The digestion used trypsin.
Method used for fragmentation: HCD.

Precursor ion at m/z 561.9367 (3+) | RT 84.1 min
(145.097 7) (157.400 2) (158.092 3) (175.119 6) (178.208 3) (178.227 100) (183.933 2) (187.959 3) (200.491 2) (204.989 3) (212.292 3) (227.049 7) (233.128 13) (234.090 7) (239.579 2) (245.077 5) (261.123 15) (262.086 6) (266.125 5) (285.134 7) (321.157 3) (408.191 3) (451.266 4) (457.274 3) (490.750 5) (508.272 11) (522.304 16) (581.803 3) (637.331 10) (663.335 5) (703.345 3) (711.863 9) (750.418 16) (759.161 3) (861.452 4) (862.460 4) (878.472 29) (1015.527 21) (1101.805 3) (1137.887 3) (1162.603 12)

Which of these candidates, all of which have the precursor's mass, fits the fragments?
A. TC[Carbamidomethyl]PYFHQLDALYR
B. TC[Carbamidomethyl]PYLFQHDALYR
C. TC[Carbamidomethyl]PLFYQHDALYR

Candidate A, TC[Carbamidomethyl]PYFHQLDALYR. For the b and y ions, the match counts are 13 for A, 9 for B and 7 for C.

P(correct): 99%
Fragment assignments:
y1-NH3	158.092
y1	175.119
internal PY-CO	233.128
a2	234.090
internal PY	261.123
b2	262.086
internal HQ	266.125
internal FH	285.134
y2-NH3	321.157
internal PYF	408.191
y3	451.266
y8²⁺	508.272
y4	522.304
y9²⁺	581.803
y5	637.331
y10²⁺	663.335
y11-NH3²⁺	703.345
y11²⁺	711.863
y6	750.418
y7-NH3	861.452
y7-NH3 M+1	862.460
y7	878.472
y8	1015.527
y9	1162.603